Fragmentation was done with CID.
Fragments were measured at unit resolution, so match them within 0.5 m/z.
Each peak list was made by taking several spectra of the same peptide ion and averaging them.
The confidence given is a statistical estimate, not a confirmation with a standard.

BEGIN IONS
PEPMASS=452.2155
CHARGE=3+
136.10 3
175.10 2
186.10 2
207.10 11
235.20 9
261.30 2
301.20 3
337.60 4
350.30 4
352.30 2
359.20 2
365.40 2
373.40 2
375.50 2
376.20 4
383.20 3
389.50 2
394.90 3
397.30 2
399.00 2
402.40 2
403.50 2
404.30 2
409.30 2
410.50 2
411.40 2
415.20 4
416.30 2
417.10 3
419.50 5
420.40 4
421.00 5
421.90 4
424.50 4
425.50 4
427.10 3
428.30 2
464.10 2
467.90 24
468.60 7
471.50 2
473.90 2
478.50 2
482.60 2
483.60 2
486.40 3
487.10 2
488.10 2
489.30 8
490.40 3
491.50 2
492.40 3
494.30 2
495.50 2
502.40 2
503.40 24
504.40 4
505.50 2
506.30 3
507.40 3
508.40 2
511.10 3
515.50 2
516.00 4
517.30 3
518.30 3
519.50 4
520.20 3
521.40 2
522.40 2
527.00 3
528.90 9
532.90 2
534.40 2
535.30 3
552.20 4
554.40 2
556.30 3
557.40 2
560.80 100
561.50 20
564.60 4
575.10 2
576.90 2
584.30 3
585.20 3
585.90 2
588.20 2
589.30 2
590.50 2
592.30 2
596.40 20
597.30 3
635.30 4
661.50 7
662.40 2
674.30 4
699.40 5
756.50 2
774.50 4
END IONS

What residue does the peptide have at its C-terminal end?
R, arginine.

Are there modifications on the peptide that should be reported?
Yes, it is modified: oxidation on M7.

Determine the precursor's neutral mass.
That works out to 1353.625 Da: (m/z − 1.00728) × 3.

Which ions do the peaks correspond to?
a2	207.10
b2	235.20
b3	350.30
y3	383.20
y8^2	467.90
y9^2	503.40
y10^2	560.80
b6	589.30
y11^2	596.40

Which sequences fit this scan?
YADAPAM(+15.99)HVAHR
ID confidence: 98%

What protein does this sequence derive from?
Formate-dependent phosphoribosylglycinamide formyltransferase (purT, P33221), residues 44 to 55.

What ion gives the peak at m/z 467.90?
The peak at m/z 467.90 is y8^2: the last 8 residues (PAMHVAHR), charge 2+.